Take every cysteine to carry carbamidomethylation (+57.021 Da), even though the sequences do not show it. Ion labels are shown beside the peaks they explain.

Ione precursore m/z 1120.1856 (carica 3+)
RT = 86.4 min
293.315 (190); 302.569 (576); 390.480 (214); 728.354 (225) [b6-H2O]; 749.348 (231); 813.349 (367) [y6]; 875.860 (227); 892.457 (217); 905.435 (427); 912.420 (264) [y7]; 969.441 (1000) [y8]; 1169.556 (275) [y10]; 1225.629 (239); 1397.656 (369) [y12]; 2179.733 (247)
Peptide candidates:
1. EKM[+15.9949]DLIDLDEDTIDAEVLDSLGVTM[+15.9949]ENFR (60%)
Neutral mass: 3357.535 Da

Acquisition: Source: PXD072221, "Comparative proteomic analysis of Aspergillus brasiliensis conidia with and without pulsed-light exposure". The sample derives from Aspergillus brasiliensis CBS 101740. Recorded for this sample: strain: CBS 101740; material: conidia; treatment: untreated control; dose: 0 J/cm2. Protease: trypsin. Instrument: Q Exactive HF.